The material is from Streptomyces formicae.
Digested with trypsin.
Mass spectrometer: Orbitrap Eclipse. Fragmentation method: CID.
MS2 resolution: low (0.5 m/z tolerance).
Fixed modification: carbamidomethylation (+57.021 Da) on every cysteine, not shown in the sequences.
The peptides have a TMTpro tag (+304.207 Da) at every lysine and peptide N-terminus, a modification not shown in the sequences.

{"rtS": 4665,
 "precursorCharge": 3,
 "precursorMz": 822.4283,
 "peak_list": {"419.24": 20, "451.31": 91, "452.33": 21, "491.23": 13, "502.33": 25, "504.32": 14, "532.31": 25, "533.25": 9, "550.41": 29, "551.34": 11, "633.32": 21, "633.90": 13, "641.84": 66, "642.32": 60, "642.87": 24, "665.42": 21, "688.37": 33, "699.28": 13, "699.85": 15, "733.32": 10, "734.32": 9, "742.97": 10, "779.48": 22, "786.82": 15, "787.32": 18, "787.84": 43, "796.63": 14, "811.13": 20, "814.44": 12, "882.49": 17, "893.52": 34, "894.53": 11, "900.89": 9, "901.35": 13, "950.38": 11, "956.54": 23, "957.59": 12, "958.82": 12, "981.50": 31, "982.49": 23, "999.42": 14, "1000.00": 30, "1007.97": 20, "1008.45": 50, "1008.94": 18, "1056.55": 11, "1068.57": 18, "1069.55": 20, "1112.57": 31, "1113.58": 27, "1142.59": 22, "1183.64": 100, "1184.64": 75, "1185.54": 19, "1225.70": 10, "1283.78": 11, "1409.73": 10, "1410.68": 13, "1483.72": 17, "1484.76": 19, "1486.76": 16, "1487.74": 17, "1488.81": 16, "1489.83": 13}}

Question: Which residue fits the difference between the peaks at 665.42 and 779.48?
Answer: The distance between the peaks is 114.06, which fits the residue mass of asparagine (N), 114.04.

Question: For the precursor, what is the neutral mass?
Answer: (m/z − 1.00728) × 3 = 2464.263 Da.

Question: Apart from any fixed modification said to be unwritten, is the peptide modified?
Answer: No, none to report.

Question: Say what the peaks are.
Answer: 451.31 y1 | 550.41 y2 | 665.42 y3 | 779.48 y4 | 893.52 y5 | 1056.55 y6 | 641.84 y8++ | 699.28 y9++ | 1484.76 y10 | 742.97 y10++ | 882.49 b5 | 981.50 b6 | 1068.57 b7 | 1183.64 b8 | 1409.73 b10 | 786.82 b11++ | 900.89 b13++ | 1008.45 b15++ | 452.33 y1 isotope | 551.34 y2 isotope | 894.53 y5 isotope | 982.49 b6 isotope | 1184.64 b8 isotope

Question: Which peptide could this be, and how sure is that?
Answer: TLTFDVSDPEYNNDVK - confident

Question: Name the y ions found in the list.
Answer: y1, y2, y3, y4, y5, y6, y8, y9 and y10.

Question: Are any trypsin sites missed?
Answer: No, none.

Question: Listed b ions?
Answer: b5, b6, b7, b8, b10, b11, b13 and b15.